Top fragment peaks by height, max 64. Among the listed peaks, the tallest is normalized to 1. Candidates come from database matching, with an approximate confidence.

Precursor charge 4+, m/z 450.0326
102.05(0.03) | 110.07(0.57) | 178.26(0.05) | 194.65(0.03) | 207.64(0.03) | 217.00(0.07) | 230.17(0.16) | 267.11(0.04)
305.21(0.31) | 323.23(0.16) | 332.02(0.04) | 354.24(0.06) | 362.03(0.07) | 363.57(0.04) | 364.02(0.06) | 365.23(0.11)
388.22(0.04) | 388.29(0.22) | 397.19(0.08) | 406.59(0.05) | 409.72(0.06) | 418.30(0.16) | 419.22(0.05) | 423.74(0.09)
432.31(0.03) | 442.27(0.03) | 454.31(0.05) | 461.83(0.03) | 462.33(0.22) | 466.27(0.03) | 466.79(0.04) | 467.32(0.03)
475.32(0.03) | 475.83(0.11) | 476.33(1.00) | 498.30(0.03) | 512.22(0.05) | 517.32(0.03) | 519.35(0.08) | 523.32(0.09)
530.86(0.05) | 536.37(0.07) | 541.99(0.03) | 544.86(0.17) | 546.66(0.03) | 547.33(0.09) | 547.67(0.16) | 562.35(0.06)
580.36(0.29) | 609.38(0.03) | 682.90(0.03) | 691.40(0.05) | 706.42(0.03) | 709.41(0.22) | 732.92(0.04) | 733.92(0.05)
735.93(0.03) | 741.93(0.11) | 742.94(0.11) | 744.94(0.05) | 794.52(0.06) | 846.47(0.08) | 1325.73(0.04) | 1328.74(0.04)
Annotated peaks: 580.36 -> y2, 709.41 -> y3, 846.47 -> y4, 423.74 -> y4++, 418.30 -> b1, 519.35 -> b2, 476.33 -> b3++, 544.86 -> b4++, 363.57 -> b4+++, 609.38 -> b5++, 406.59 -> b5+++, 562.35 -> y2-H2O, 691.40 -> y3-H2O, 467.32 -> b3-H2O++, 267.11 -> int HE, 102.05 -> Imm-E, 110.07 -> Imm-H, 305.21 -> cleaved tag
Candidates:
#1 (+304.21)-LTK(+304.21)HEEK(+304.21), probability 95%
Error: +2.0 ppm; Explained intensity: 52%; Backbone bonds with an ion: 5 of 6; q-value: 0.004; Source protein: Large ribosomal subunit protein uL29 (Rpl35, Q6ZWV7); Residues: 95-101; Organism: Mus musculus; Neutral mass: 1796.101 Da

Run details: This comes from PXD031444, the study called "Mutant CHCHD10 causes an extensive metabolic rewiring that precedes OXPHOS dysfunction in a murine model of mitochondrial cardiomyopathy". The sample was obtained from Mus musculus. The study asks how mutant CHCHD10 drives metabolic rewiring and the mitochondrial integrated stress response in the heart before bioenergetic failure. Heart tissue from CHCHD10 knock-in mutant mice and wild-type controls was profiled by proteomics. Sample conditions: material: heart. For digestion, trypsin was used. Instrument = Orbitrap Fusion Lumos; fragmentation = HCD.